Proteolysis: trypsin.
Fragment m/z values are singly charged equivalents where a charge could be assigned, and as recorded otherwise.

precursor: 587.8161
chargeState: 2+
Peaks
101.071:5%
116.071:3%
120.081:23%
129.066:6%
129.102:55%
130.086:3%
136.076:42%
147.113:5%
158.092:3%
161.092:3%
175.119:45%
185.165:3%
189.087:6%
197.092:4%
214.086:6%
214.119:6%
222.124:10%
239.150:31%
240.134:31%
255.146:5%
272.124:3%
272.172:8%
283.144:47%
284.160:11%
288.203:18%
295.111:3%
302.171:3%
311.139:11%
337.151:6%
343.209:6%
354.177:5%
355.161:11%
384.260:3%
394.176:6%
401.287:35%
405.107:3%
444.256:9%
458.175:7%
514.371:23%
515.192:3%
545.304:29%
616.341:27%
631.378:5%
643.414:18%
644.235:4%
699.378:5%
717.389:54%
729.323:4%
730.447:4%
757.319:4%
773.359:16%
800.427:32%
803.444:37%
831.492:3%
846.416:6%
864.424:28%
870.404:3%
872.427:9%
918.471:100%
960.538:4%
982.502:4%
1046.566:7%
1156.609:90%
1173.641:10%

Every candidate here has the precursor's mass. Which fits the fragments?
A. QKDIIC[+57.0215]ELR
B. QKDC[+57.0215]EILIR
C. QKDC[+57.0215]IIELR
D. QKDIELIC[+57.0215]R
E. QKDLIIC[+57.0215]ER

B
Ion types: b and y; matched: 5 for A, 8 for B, 6 for C, 4 for D and 4 for E.

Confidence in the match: firm
Annotated peaks: 918.471: y7, 175.119: y1, 803.444: y6, 401.287: y3, 239.150: b2-H2O, 240.134: b2-NH3, 514.371: y4, 288.203: y2, 643.414: y5, 355.161: b3-NH3, 1046.566: y8, 354.177: b3-H2O, 101.071: a1, 644.235: b5-NH3, 757.319: b6-NH3, 982.502: b8-H2O, 515.192: b4-NH3, 384.260: y3-NH3, 405.107: DC[+57.0215]E internal, 158.092: y1-NH3, 870.404: b7-NH3